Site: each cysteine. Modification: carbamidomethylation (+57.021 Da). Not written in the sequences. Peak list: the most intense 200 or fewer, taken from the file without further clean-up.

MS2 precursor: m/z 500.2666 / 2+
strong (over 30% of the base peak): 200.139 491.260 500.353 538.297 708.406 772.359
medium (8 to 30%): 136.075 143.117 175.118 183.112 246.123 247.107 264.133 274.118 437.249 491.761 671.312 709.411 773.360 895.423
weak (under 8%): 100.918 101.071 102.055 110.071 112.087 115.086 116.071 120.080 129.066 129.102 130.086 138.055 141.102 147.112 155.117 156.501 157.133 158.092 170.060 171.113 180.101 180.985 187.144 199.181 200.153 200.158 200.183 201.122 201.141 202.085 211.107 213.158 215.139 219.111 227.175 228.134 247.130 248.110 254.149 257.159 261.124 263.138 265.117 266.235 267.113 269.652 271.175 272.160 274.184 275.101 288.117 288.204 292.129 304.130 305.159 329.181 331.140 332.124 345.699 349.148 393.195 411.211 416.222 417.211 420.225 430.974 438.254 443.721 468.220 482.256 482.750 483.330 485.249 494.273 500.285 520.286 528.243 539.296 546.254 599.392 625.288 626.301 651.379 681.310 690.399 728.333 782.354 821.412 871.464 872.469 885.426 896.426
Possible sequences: {"QYGLTYVR": "very strong"}
Monoisotopic mass: 998.5185 Da; Share of listed intensity explained: 49%; Bonds covered: 7 of 7; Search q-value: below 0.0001; Protein: Nuclear pore protein (AXG93_4360s1360, A0A176W2U5); Protein positions: 573-580; Order not fixed by the main ion series: none
Peaks accounted for: 491.260 is prec-H2O²⁺; 708.406 is y6; 538.297 is y4; 175.118 is y1; 247.107 is internal TY-H2O; 437.249 is y3; 491.761 is prec-H2O²⁺+i; 136.075 is imm. Y; 264.133 is a2; 709.411 is y6+i; 143.117 is internal GL-CO; 274.118 is b2-H2O; 871.464 is y7; 275.101 is b2-NH3; 651.379 is y5; 345.699 is y6-H2O²⁺; 274.184 is y2; 539.296 is y4+i; 171.113 is internal GL; 101.071 is a1; 158.092 is y1-NH3; 546.254 is b5-NH3; 187.144 is internal LT-CO; 257.159 is y2-NH3; 292.129 is b2; 254.149 is internal GLT-H2O; 331.140 is b3-H2O; 215.139 is internal LT; 349.148 is b3; 872.469 is y7+i; 248.110 is internal TY-H2O+i; 438.254 is y3+i; 420.225 is y3-NH3; 272.160 is internal GLT; 332.124 is b3-NH3; 520.286 is y4-H2O; 269.652 is y4²⁺; 112.087 is imm. R-NH3; 265.117 is internal TY; 263.138 is internal YV
Probable second peptide in the scan: NITGEYFR, 2+, precursor 500.25. Ions: 228.134 is b2; 329.181 is b3; 485.249 is y3; 671.312 is y5; 772.359 is y6

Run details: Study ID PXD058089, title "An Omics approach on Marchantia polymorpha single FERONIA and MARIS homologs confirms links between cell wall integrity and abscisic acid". Organism: Marchantia polymorpha. The sample: run type: fraction series; material: thallus with rhizoids; pooled conditions: Tak-1, Tak-2, Mpfer-1, Mpmri-1; extract: strong cation exchange fractionation; fraction: SCX fraction 8. The digesting enzyme was trypsin. The instrument was Q Exactive Plus, and the fragmentation method was HCD.